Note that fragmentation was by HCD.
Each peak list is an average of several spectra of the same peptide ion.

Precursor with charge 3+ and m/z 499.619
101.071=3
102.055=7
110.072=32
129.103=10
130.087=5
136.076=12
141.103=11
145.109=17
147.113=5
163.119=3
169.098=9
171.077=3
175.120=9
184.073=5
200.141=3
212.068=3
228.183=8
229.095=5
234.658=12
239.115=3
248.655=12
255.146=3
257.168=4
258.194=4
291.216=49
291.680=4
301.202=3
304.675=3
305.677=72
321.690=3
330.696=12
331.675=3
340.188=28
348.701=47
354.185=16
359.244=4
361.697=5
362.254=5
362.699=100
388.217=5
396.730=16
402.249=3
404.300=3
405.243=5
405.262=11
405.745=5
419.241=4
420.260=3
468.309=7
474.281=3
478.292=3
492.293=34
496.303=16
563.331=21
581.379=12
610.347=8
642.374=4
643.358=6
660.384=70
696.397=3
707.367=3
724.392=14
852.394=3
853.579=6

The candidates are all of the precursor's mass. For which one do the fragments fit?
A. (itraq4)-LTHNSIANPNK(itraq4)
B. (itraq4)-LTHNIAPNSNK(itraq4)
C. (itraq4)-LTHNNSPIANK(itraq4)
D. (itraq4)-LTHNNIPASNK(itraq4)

Option: D; peptide: (itraq4)-LTHNNIPASNK(itraq4).

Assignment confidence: 99%
Peak identities:
y1: 291.216
y2: 405.262
y3: 492.293
y4: 563.331
y5: 660.384
y5(2+): 330.696
b1: 258.194
b2: 359.244
b3: 496.303
b3(2+): 248.655
b4: 610.347
b4(2+): 305.677
b5: 724.392
b5(2+): 362.699
b6(2+): 419.241
y3-H2O: 474.281
y5-H2O: 642.374
y5-NH3: 643.358
y5-H2O(2+): 321.690
b3-H2O: 478.292
b5-NH3: 707.367
b5-NH3(2+): 354.185
a3: 468.309
a5: 696.397
internal-PA-CO: 141.103
internal-PA: 169.098
internal-NN: 229.095
internal-TH: 239.115
H immonium: 110.072
whole tag: 145.109